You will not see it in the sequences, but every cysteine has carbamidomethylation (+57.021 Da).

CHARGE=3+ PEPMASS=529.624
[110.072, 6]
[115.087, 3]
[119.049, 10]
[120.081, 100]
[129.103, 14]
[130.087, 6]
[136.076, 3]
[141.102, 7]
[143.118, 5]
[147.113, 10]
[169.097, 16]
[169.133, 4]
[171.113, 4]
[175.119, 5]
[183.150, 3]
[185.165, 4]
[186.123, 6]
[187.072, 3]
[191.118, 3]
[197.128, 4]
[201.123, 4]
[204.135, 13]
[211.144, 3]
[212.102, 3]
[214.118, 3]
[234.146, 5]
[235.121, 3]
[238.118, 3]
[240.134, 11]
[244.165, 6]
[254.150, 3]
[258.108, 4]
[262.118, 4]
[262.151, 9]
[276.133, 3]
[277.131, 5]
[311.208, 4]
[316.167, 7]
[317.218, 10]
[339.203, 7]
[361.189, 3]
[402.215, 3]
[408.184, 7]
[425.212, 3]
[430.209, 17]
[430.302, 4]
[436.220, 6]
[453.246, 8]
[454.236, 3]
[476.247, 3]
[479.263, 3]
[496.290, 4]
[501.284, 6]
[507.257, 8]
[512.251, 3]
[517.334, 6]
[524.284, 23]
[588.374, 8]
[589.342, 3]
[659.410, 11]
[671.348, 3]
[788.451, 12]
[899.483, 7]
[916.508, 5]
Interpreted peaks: y1+ (147.113), y2+ (204.135), y3+ (317.218), y4+ (430.302), y5+ (517.334), y6+ (588.374), y7+ (659.410), y8+ (788.451), y9+ (916.508), b2+ (169.097), b3+ (240.134), b4+ (339.203), b5+ (453.246), b6+ (524.284), b7+ (671.348), y1-H2O+ (129.103), y1-NH3+ (130.087), y2-H2O+ (186.123), y9-NH3+ (899.483), b5-NH3+ (436.220), b6-NH3+ (507.257), a2+ (141.102), a4+ (311.208), a6+ (496.290), int AV-CO (143.118), int AV (171.113), int SL (201.123), int VN (214.118), int QE (258.108), int FQ (276.133), immonium F (120.081)
Peptide: PAAVNAFQEAASLLGK
Conf.: secure
Mods: none; Calculated mass: 1585.8464 Da; Protein: Nuclear autoantigenic sperm protein (NASP, P49321); Residues: 60-75; Protein's organism: Homo sapiens; Order taken from the database: P1-A2

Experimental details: The biological source of the sample is Homo sapiens. Sample details: material: cell line; strain: OVCAR5. How were the ions fragmented? By HCD.